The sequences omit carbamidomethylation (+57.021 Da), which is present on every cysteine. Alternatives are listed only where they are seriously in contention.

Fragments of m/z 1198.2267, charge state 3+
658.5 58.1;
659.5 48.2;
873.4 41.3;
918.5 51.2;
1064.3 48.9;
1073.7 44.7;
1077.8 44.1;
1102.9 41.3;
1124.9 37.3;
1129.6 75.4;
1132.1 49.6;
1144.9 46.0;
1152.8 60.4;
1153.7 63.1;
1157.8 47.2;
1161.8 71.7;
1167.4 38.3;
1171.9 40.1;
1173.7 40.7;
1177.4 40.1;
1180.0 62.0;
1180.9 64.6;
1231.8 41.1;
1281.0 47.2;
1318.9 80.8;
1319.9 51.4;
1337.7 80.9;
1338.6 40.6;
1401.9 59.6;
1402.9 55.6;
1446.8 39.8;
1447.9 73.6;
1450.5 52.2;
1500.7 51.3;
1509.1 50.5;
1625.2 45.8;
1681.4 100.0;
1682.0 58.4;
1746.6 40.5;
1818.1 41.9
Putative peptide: M(ox)SDLLQDVNQQLDQTANTLESTDQ(deam)DIANQIRG picked at isotope +1 [unlikely, 10%]; or M(ox)SDLLQDVNQQLDQTAN(deam)TLESTDQ(deam)DIANQIRG [unlikely, 10%]; or M(ox)SDLLQDVNQQLDQTAN(deam)TLESTDQDIAN(deam)QIRG [unlikely, 5%]; or M(ox)SDLLQDVNQQLDQTAN(deam)TLESTDQDIANQ(deam)IRG [unlikely, 5%]
Annotation (best match): 658.5: y6, 918.5: b8, 1064.3: b19-H2O^2, 1152.8: y21^2, 1231.8: y11, 1281.0: y23^2, 1318.9: y12, 1319.9: y12 isotope, 1337.7: y24^2, 1401.9: b12, 1402.9: b12 isotope, 1447.9: y13, 1509.1: y27^2

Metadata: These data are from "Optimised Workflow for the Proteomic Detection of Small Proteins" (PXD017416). The sample was obtained from Bacillus subtilis subsp. subtilis str. 168. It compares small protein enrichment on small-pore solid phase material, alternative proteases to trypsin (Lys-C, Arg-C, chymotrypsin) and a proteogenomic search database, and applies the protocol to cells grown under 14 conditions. Experimental condition: strain: 168 trp+; material: cells (intracellular proteins); extract: Lys-C digest; method: LTQ Orbitrap Elite, CID. Enzymatic digestion was performed using trypsin. Fragmented using CID. Low-resolution MS/MS; allow 0.5 m/z on fragment masses.